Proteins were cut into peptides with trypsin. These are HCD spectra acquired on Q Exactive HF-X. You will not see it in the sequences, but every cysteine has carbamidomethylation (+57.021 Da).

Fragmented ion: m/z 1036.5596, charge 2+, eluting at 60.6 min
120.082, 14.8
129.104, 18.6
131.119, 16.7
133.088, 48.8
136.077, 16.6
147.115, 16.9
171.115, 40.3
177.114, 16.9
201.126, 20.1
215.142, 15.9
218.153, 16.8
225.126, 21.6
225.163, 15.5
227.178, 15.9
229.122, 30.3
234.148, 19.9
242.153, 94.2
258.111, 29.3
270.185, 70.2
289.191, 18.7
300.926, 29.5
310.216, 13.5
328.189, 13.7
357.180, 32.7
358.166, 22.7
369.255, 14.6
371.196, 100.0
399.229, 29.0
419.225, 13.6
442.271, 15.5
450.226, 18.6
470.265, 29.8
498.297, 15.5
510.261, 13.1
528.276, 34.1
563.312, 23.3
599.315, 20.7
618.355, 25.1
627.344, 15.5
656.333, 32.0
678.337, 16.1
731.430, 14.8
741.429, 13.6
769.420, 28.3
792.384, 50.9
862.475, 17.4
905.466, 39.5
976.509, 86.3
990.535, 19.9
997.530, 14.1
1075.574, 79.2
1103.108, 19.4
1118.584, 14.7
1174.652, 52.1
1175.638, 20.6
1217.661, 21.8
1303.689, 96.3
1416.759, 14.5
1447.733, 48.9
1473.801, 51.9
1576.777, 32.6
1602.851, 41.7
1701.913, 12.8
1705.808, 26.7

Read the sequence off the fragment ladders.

The neutral mass of the precursor (m/z 1036.5596, 2+) is 2071.105 Da.

y ions: C-terminus first, starting mass water plus a proton (19.018):
y1 147.115: +128.097 = K
y2 234.148: +87.033 = S
y4 450.226: +216.078 = tentatively D + T, or E + S, order unknown
y5 563.312: +113.086 = L/I
y6 678.337: +115.025 = D
y7 792.384: +114.047 = N
y8 905.466: +113.082 = L/I
y9 976.509: +71.043 = A
y10 1075.574: +99.065 = V
y11 1174.652: +99.078 = V
y12 1303.689: +129.037 = E
y14 1473.801: +170.112 = tentatively A + V, or G + L/I, order unknown
y15 1602.851: +129.050 = E
y16 1701.913: +99.062 = V
From the final y ion to the whole peptide (MH+): 370.20 = a stretch of undetermined residues

Start at 1.007 (a proton) and follow the b series from the N-terminus:
b2 242.153: +241.146 = tentatively L/I + Q, order unknown
b3 371.196: +129.043 = E
b4 470.265: +99.069 = V
b5 599.315: +129.050 = E
b6 656.333: +57.018 = G
b7 769.420: +113.087 = L/I
b9 997.530: +228.110 = tentatively D + L/I, or E + V, or M + P, order unknown

Putting the steps together: <241.146>EVEGLEVVALNDL<216.078>SK. This is not a full sequence. L = Leu or Ile.

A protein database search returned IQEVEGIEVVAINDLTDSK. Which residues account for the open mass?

- IQ: calculated 241.143, observed 241.146
- TD: calculated 216.075, observed 216.078
The whole peptide comes to 2071.068 Da, against 2071.105 measured.

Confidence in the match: 0.99
Marked peaks:
mz,ion
129.104,y1-H2O
147.115,y1
171.115,internal GI
201.126,internal EV-CO
215.142,internal LT
225.126,b2-NH3
229.122,internal EV
234.148,y2
242.153,b2
258.111,internal QE
270.185,internal VVA
328.189,internal EVV
357.180,internal QEV
358.166,internal EVE
371.196,b3
399.229,internal VEGI
442.271,a4
450.226,y4
470.265,b4
563.312,y5
599.315,b5
656.333,b6
678.337,y6
741.429,a7
769.420,b7
792.384,y7
905.466,y8
976.509,y9
997.530,b9
1075.574,y10
1174.652,y11
1303.689,y12
1473.801,y14
1602.851,y15
1701.913,y16